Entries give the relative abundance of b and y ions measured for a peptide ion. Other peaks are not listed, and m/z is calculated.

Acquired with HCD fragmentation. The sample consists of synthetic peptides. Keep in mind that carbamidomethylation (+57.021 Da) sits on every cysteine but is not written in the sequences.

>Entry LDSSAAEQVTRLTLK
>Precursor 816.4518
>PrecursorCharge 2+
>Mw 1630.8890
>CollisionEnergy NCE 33
mz | intensity | assignment
147.113 | 47 | y1+
229.118 | 48 | b2+
260.197 | 39 | y2+
316.150 | 16 | b3+
361.245 | 22 | y3+
403.182 | 5 | b4+
474.219 | 11 | b5+
474.329 | 11 | y4+
544.327 | 6 | y9++
545.257 | 9 | b6+
579.791 | 5 | b11++
579.846 | 6 | y10++
615.364 | 17 | y11++
630.430 | 18 | y5+
636.333 | 3 | b12++
658.880 | 18 | y12++
674.299 | 9 | b7+
686.857 | 8 | b13++
702.396 | 100 | y13++
731.477 | 45 | y6+
759.910 | 26 | y14++
802.358 | 7 | b8+
830.546 | 44 | y7+
901.426 | 4 | b9+
958.604 | 61 | y8+
1087.647 | 79 | y9+
1158.684 | 87 | y10+
1229.721 | 35 | y11+
1271.659 | 14 | b12+
1316.753 | 14 | y12+
1372.707 | 27 | b13+
1403.785 | 16 | y13+
1485.791 | 19 | b14+
1518.812 | 5 | y14+

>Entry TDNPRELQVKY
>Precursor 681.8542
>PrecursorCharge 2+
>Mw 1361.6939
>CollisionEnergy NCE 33
mz | intensity | assignment
182.081 | 4 | y1+
217.082 | 17 | b2+
310.176 | 58 | y2+
331.125 | 5 | b3+
409.245 | 7 | y3+
413.706 | 4 | b7++
477.736 | 14 | b8++
516.795 | 4 | y8++
527.270 | 2 | b9++
537.303 | 2 | y4+
573.817 | 12 | y9++
584.279 | 5 | b5+
591.317 | 2 | b10++
631.330 | 2 | y10++
650.387 | 1 | y5+
713.321 | 11 | b6+
826.405 | 28 | b7+
935.531 | 1 | y7+
954.464 | 100 | b8+
1032.584 | 9 | y8+
1053.532 | 80 | b9+
1146.627 | 2 | y9+
1181.627 | 2 | b10+

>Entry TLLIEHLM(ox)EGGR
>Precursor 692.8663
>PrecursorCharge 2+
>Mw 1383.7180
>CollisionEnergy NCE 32
mz | intensity | assignment
175.119 | 4 | y1+
215.139 | 100 | b2+
232.140 | 2 | y2+
289.162 | 15 | y3+
328.223 | 54 | b3+
408.195 | 18 | y7++
418.204 | 9 | y4+
441.307 | 6 | b4+
472.716 | 9 | y8++
529.258 | 16 | y9++
565.240 | 14 | y5+
570.350 | 3 | b5+
577.300 | 2 | b10++
585.800 | 25 | y10++
642.342 | 5 | y11++
678.324 | 18 | y6+
707.409 | 6 | b6+
815.383 | 28 | y7+
820.493 | 4 | b7+
944.425 | 33 | y8+
1057.510 | 16 | y9+
1153.592 | 1 | b10+
1170.594 | 9 | y10+